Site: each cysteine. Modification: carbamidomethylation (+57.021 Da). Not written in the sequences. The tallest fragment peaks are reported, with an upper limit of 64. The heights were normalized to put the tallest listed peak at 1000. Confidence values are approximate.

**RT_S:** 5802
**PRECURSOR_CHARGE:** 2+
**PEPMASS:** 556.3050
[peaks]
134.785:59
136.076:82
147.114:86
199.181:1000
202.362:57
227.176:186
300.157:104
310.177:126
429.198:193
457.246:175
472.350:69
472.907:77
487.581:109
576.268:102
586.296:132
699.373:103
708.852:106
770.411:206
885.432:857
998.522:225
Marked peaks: 147.114 is y1; 310.177 is y2; 457.246 is y3; 699.373 is y5; 770.411 is y6; 885.432 is y7; 998.522 is y8; 227.176 is b2; 199.181 is a2; 300.157 is internal-LDA; 429.198 is internal-DALE; 136.076 is imm. Y
Suggested sequence: LLDALEFYK
Posterior probability: 99%
Monoisotopic mass: 1110.5961 Da
Precursor mass error: -0.6 ppm
Share of listed intensity explained: 82%
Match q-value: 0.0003
Neutral mass: 1110.595 Da
Order not shown by the fragments: L5-E6

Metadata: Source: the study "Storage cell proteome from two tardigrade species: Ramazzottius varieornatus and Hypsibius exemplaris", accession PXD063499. The study's record names Ramazzottius varieornatus and Hypsibius exemplaris. Cleaved with trypsin. Acquisition: HCD on Orbitrap Exploris 480.